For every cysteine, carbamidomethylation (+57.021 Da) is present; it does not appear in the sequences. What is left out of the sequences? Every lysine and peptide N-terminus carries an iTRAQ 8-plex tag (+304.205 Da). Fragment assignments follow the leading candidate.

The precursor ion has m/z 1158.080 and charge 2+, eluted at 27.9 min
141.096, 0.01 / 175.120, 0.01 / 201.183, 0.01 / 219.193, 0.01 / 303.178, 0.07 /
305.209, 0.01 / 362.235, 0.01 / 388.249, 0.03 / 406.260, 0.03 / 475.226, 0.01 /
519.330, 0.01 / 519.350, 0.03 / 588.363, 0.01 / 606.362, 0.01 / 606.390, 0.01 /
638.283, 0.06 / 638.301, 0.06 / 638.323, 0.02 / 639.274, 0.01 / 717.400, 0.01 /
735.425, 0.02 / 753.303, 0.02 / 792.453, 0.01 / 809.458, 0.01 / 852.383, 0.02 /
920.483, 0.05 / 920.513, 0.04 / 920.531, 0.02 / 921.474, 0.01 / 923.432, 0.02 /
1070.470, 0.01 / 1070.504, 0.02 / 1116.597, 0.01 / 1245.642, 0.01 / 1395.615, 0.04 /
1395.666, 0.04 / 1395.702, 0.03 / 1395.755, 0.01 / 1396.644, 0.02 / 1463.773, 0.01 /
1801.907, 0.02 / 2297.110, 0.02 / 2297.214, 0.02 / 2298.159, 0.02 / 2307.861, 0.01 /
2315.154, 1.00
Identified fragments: 175.120 = y1 +R; 303.178 = y3 +AG; 475.226 = y5 +GD; 638.283 = y6 +Y; 753.303 = y7 +D; 852.383 = y8 +V; 923.432 = y9 +A; 1070.504 = y10 +F; 1395.666 = y13 +PVE; 406.260 = b1 +T; 519.350 = b2 +L; 735.425 = b4 +SE; 792.453 = b5 +G; 920.513 = b6 +Q; 1245.642 = b9 +PVE; 1463.773 = b11 +FA; 588.363 = b3-H2O; 717.400 = b4-H2O; 2315.154 = parent
Peptide: TLSEGQPVEFAVDYGDAGR (99%)
Calculated mass: 2314.1384 Da
Intensity explained: 73%
Protein: Uncharacterized protein (Ahy_A08g038295, A0A445BT49)
Protein positions: 47-65
Protein's organism: Arachis hypogaea
Neutral mass: 2314.145 Da
Residues whose order the peaks leave open: S3-E4, P7-E9, G15-D16, A17-G18

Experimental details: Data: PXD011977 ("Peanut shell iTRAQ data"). The specimen is from Arachis hypogaea. Digestion: trypsin. For these measurements the instrument was TripleTOF 5600.